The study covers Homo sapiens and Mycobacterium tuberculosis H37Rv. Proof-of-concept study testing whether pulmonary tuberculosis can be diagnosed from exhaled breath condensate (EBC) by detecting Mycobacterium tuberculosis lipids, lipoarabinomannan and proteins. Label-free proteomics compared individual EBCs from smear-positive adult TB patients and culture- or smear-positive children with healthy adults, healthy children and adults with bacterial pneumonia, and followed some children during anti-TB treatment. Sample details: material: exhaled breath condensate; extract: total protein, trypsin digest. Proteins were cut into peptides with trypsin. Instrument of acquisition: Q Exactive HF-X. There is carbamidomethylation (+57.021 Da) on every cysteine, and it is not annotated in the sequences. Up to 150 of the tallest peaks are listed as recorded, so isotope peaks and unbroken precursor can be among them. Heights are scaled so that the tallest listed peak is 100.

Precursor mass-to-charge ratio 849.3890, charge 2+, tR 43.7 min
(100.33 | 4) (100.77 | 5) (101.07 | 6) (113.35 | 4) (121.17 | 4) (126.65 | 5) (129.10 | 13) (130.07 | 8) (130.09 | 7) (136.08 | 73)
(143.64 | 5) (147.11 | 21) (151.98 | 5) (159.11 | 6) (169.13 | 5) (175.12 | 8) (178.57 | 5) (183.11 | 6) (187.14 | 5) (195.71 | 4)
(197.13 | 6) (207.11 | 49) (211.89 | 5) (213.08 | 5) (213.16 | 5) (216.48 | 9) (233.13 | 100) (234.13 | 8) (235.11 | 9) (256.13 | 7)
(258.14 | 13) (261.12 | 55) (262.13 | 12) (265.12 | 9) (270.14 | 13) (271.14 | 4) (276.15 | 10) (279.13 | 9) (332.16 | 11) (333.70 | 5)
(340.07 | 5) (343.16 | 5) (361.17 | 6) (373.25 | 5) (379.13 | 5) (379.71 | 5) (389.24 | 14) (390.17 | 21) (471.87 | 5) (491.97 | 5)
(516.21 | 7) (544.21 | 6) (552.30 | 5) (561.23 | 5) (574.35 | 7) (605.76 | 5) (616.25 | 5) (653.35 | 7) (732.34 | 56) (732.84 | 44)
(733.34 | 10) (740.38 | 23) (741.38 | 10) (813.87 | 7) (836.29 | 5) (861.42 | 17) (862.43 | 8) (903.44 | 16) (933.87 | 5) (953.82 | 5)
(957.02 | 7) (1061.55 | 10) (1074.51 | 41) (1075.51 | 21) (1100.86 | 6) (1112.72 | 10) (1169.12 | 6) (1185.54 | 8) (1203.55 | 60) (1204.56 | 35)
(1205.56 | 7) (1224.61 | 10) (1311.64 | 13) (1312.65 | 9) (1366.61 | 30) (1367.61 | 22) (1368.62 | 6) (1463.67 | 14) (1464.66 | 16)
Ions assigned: 147.11 = y1 +K, 276.15 = y2 +E, 389.24 = y3 +L, 552.30 = y4 +Y, 653.35 = y5 +T, 740.38 = y6 +S, 903.44 = y7 +Y, 1074.51 = y9 +GN, 1203.55 = y10 +E, 1366.61 = y11 +Y, 1463.67 = y12 +P, 732.34 = y12 2+, 813.87 = y13 2+ +Y, 235.11 = b2 +AY, 332.16 = b3 +P, 129.10 = y1-H2O, 130.09 = y1-NH3, 258.14 = y2-H2O, 1185.54 = y10-H2O, 207.11 = a2, 233.13 = internal YP-CO, 261.12 = internal YP, 265.12 = internal TY, 390.17 = internal PYE, 136.08 = Y immonium, 234.13 = internal YP-CO isotope, 262.13 = internal YP isotope, 732.84 = y12 2+ isotope, 733.34 = y12 2+ 2nd isotope, 741.38 = y6 isotope, 1075.51 = y9 isotope, 1204.56 = y10 isotope, 1205.56 = y10 2nd isotope, 1367.61 = y11 isotope, 1368.62 = y11 2nd isotope, 1464.66 = y12 isotope
Call: AYPYEGNYSTYLEK - 99%
PTMs: none
Elemental formula: C79H108N16O26
Theoretical neutral mass: 1696.7621 Da
Bond coverage: 12 of 13
Observed mass: 1696.763 Da
Likely also present: ISSVSYSIGDDSQLVK, 2+, precursor 849.43. Ions: 574.35 = y5, 861.42 = y8, 1061.55 = y10, 1224.61 = y11, 1311.64 = y12